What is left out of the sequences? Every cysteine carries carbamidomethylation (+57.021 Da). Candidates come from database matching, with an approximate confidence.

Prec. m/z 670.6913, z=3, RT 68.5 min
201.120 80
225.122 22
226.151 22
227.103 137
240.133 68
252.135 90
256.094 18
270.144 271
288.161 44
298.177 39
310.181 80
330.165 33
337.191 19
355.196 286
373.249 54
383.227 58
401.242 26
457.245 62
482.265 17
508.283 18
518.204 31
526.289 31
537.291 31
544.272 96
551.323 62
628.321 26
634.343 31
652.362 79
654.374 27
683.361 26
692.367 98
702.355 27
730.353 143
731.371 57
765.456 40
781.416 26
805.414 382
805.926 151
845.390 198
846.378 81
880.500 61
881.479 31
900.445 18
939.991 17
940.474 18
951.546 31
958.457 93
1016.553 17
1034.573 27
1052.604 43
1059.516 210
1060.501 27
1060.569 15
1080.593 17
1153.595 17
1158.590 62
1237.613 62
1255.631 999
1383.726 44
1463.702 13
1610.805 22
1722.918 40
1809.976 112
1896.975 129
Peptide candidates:
- LSSLPEKPVTIDWSFYK: 99%
Formula: C96H144N20O27 | Monoisotopic mass: 2009.0510 Da | Mass error: +0.5 ppm | Bonds covered: 14 of 16 | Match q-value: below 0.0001 | Precursor neutral mass: 2009.052 Da | Order taken from the database: P5-E6, Y16-K17
Interpreted peaks:
- 201.120: b2
- 227.103: int. PE
- 270.144: b3-H2O
- 288.161: b3
- 298.177: int. SLP
- 310.181: y2
- 330.165: int. TID
- 355.196: int. PEK
- 383.227: b4-H2O
- 401.242: b4
- 457.245: y3
- 526.289: int. PVTID
- 544.272: y4
- 551.323: int. PEKPV
- 628.321: y10^2
- 683.361: y11-H2O^2
- 692.367: y11^2
- 730.353: y5
- 805.414: y13^2
- 845.390: y6
- 939.991: y16-H2O^2
- 940.474: y7-H2O
- 951.546: b9
- 958.457: y7
- 1034.573: b10-H2O
- 1052.604: b10
- 1059.516: y8
- 1158.590: y9
- 1237.613: y10-H2O
- 1255.631: y10
- 1383.726: y11
- 1722.918: y14
- 1809.976: y15
- 1896.975: y16

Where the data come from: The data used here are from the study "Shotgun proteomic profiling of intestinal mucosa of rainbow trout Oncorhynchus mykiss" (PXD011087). Origin (species): Oncorhynchus mykiss. Conditions of this sample: material: posterior intestinal mucosa; treatment: Yersinia ruckeri biotype 2 (A7959-11) bath exposure; time: 3 days post exposure; extract: FASP tryptic digest. Proteolysis: trypsin. MS/MS acquired on TripleTOF 5600.